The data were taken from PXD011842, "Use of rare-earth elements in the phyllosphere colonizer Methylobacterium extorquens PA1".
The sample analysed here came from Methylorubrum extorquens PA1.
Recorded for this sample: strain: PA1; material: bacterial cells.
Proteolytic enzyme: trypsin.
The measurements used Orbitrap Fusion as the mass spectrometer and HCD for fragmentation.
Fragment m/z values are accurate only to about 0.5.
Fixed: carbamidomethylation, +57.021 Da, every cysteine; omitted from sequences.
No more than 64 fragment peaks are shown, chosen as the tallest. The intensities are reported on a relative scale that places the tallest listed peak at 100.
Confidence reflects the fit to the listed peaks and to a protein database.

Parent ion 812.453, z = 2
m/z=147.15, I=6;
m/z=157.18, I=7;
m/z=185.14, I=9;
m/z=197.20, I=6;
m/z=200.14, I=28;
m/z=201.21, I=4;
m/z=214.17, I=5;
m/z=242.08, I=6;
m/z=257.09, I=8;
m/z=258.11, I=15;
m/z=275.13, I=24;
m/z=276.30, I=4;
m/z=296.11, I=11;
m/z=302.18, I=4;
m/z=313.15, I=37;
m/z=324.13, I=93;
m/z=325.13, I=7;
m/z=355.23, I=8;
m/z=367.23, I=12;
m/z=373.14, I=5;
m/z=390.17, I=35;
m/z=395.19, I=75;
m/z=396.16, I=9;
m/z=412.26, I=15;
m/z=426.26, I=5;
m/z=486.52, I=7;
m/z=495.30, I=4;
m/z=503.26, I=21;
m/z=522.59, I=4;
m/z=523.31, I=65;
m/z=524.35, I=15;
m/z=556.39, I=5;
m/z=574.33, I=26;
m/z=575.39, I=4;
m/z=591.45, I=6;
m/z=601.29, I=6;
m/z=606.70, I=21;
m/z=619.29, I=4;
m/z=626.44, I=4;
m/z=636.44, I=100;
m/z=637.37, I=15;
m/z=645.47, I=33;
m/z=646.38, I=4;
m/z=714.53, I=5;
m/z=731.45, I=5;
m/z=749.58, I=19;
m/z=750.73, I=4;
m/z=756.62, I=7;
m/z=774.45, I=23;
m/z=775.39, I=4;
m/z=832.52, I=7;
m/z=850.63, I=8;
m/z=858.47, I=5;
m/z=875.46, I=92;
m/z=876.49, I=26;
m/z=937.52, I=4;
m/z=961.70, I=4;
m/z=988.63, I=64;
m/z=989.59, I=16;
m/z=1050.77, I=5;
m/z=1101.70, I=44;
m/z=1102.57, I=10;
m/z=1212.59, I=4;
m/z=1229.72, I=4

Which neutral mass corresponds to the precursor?
Taking the proton mass 1.00728 off the m/z and then multiplying by 2 gives 1622.891 Da.

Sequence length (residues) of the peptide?
It contains 15 residues.

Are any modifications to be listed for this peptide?
Yes, it bears cyclisation to pyroglutamate on the N-terminus.

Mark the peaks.
147.15	y1
257.09	y2-18
258.11	y2-17
275.13	y2
296.11	a3
324.13	b3
367.23	a4
373.14	y3-17
390.17	y3
395.19	b4
396.16	b4 13C
495.30	a5
503.26	y4
523.31	b5
524.35	b5 13C
556.39	y5-18
574.33	y5
575.39	y5 13C
619.29	b6-17
636.44	b6
637.37	b6 13C
645.47	y6
646.38	y6 13C
731.45	b7-18
749.58	b7
750.73	b7 13C
774.45	y7
775.39	y7 13C
832.52	b8-18
850.63	b8
858.47	y8-17
875.46	y8
876.49	y8 13C
961.70	b9-18
988.63	y9
989.59	y9 13C
1050.77	b10
1101.70	y10
1102.57	y10 13C
1212.59	y11-17
1229.72	y11

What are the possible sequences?
(pyro)-QVLAQLITEAALDQK (firm, 99%)